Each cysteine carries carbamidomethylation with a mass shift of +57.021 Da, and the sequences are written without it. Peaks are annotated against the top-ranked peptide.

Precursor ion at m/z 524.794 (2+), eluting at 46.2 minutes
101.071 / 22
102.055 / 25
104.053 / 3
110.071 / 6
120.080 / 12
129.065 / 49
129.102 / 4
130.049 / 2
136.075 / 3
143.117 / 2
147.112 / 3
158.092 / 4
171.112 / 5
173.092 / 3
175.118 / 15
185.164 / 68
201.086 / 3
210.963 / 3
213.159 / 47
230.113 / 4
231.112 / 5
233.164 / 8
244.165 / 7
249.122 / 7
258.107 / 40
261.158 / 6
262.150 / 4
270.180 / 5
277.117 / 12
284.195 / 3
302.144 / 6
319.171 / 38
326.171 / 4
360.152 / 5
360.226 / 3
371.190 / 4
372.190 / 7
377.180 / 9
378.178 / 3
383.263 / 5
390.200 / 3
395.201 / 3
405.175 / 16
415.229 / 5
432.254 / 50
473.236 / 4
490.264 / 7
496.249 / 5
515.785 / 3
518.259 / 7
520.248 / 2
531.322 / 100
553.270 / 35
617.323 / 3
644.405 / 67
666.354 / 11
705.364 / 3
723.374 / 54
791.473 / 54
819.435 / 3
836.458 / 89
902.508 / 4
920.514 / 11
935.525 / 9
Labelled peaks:
101.07 → a2
102.06 → imm. E
120.08 → imm. F
129.07 → b2
143.12 → int. LG-CO
158.09 → y1-NH3
171.11 → int. LG
173.09 → int. AE-CO
175.12 → y1
185.16 → int. IV-CO
201.09 → int. AE
213.16 → int. IV
230.11 → a3
233.16 → int. FI-CO
249.12 → int. EF-CO
258.11 → b3
261.16 → int. FI
262.15 → y2
270.18 → int. VLG
277.12 → int. EF
302.14 → y3-NH3
319.17 → y3
360.23 → int. FIV
372.19 → int. EFI-H2O
377.18 → a4
383.26 → int. IVLG
390.20 → int. EFI
405.18 → b4
415.23 → y4-NH3
432.25 → y4
490.26 → a5
515.79 → precursor-H2O^2+
518.26 → b5
531.32 → y5
617.32 → b6
644.41 → y6
791.47 → y7
902.51 → y8-H2O
920.51 → y8
Best candidate: GAEFIVLGSR
Confidence: 99%
Modifications: none; Calculated monoisotopic mass: 1047.5713 Da; Matched intensity: 73%; Bonds covered: 8 of 9; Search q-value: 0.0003; Source protein: Uncharacterized protein LOC116304096 (LOC116304096, A0A6P8IR66); Protein positions: 115-124; Precursor neutral mass: 1047.573 Da; Order taken from the database: G1-A2

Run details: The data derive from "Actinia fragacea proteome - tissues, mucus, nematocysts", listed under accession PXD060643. organism=Actinia fragacea. Sample details: extract: SDT buffer protein extract, trypsin digest. Digestion was done with trypsin. Tandem mass spectra were obtained on Q Exactive HF.